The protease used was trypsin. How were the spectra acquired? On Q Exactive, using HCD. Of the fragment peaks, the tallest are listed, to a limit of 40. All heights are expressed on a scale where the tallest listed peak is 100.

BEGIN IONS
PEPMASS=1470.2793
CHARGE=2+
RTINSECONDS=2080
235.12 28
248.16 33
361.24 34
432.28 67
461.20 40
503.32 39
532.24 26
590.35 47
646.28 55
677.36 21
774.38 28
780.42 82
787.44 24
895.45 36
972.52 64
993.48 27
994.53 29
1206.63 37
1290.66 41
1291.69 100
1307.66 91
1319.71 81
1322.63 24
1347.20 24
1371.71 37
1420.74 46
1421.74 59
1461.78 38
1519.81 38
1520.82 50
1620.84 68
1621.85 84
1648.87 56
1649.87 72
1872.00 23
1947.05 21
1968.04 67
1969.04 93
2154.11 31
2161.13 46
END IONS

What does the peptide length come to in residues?
Number of residues: 27.

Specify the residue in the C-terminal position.
Lysine, i.e. K.

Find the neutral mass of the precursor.
The value is 2938.544 Da, the product of (m/z − 1.00728) and 2.

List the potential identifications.
VVKPFTDANPHITVEPTVVDW[Trp->Kynurenin]SAALTK
Certainty: high, 90%
Also possible: none

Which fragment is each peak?
| m/z | ion |
|---|---|
| 248.16 | y2+ |
| 361.24 | y3+ |
| 432.28 | y4+ |
| 503.32 | y5+ |
| 590.35 | y6+ |
| 780.42 | y7+ |
| 895.45 | y8+ |
| 994.53 | y9+ |
| 1291.69 | y12+ |
| 1620.84 | y15+ |
| 1968.04 | y18+ |
| 787.44 | b7+ |
| 972.52 | b9+ |
| 1206.63 | b11+ |
| 1319.71 | b12+ |
| 1519.81 | b14+ |
| 1648.87 | b15+ |
| 1461.78 | precursor-NH3++ |
| 235.12 | internal PH |
| 461.20 | internal PFTD |
| 532.24 | internal PFTDA |
| 646.28 | internal PFTDAN |
| 677.36 | internal PHITVE |
| 1520.82 | b14+ iso1 |
| 1621.85 | y15+ iso1 |
| 1649.87 | b15+ iso1 |
| 1969.04 | y18+ iso1 |